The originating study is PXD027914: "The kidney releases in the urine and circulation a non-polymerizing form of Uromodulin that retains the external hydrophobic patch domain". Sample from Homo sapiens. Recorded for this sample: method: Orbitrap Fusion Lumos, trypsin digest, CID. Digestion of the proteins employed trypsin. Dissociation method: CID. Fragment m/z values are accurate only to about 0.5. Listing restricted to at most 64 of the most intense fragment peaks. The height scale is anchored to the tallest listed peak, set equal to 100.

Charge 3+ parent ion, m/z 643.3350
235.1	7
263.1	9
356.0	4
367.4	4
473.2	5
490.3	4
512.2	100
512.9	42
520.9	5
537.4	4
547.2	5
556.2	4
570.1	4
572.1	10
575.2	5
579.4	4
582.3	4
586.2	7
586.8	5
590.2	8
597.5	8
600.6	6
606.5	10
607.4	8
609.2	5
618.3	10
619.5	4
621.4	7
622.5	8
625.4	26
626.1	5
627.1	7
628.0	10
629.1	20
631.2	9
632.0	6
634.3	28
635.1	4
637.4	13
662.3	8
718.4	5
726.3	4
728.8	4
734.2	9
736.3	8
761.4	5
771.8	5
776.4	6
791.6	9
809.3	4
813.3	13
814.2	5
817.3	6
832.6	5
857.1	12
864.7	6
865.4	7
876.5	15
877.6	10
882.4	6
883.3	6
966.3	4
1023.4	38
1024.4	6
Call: SRVTMSVDTSKNQFSLK
Probability: 99%
Competing matches: none found
Mods: none; Formula: C81H138N24O28S; Precursor mass error: -0.1 ppm; Matched intensity: 16%; Protein: Immunoglobulin heavy variable 4-28 (IGHV4-28, A0A0C4DH34); Position in protein: 85-101; Observed mass: 1926.983 Da
Fragment annotation:
mz,ion
622.5,y5
634.3,y11++ or a6
637.4,p-H2O+++
662.3,b6
736.3,y6
761.4,b7
791.6,b14++
876.5,b8
877.6,b8 isotope